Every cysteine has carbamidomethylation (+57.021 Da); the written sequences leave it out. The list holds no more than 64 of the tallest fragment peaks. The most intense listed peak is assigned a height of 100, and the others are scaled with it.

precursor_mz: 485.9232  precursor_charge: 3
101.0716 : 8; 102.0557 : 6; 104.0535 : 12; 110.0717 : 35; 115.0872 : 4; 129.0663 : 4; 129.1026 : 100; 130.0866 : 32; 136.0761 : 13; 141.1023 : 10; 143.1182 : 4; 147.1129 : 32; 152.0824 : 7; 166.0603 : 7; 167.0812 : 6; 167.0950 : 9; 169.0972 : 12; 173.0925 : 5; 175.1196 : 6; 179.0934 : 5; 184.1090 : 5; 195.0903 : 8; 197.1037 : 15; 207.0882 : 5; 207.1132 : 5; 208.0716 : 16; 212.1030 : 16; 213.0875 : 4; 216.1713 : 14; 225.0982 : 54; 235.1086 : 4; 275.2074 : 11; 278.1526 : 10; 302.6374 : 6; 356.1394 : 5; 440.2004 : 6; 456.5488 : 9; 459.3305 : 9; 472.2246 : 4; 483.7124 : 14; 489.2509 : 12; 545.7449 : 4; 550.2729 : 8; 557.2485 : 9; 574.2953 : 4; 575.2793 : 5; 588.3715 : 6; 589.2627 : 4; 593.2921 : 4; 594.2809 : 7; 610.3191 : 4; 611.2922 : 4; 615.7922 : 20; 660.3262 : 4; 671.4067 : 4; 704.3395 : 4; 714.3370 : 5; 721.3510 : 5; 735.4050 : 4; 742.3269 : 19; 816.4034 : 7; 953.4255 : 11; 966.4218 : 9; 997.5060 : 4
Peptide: KYAETQM(ox)EAIKK 0.99
Formula: C63H106N16O21S
Monoisotopic mass: 1454.7439 Da
Precursor mass error: +2.6 ppm
Matched intensity: 36%
Organism: Echinococcus multilocularis
Order taken from the database: K1-T5, A9-I10
Peak identities:
129.1026 → y1-18
130.0866 → y1-17
147.1129 → y1
136.0761 → immonium Y
104.0535 → immonium M
275.2074 → y2
459.3305 → y4
101.0716 → immonium Q
588.3715 → y5
102.0557 → immonium E
721.3510 → b6
575.2793 → b5-18
671.4067 → y6-64
735.4050 → y6
593.2921 → b5

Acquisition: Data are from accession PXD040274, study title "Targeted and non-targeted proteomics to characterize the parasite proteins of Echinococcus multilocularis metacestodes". Source species: Echinococcus multilocularis. Sample conditions: material: metacestode vesicle tissue; method: nanoLC C18, Q Exactive, data-dependent label-free. Enzyme used for proteolysis: trypsin. The peptide ions were fragmented by HCD.